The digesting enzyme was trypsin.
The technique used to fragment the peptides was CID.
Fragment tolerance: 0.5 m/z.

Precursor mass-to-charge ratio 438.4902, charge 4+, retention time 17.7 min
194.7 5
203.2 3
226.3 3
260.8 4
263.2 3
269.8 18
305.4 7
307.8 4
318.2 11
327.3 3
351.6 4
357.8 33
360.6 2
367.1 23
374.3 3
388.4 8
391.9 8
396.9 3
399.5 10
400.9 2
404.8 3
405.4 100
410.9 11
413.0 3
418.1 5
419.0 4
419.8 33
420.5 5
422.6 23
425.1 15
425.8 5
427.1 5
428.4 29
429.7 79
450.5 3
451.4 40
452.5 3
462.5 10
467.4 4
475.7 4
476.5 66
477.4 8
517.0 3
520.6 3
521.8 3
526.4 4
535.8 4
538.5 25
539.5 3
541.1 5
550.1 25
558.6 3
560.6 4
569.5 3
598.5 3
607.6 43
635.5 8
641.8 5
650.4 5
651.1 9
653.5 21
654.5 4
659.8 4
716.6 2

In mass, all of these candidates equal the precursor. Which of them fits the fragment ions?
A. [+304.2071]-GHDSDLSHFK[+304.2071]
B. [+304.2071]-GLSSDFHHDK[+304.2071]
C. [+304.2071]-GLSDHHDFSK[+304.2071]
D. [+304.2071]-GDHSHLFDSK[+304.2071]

It's D: [+304.2071]-GDHSHLFDSK[+304.2071].

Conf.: 0.99
Interpreted peaks: y1 at 451.4, y2 at 538.5, y2^2 at 269.8, y3 at 653.5, b5^2 at 419.8, b6^2 at 476.5, b6^3 at 318.2, b7^2 at 550.1, b7^3 at 367.1, b8^2 at 607.6, b8^3 at 405.4, b9^2 at 651.1, y3-H2O at 635.5, b5-H2O^2 at 410.9, y1 13C at 452.5, y2 13C at 539.5, y3 13C at 654.5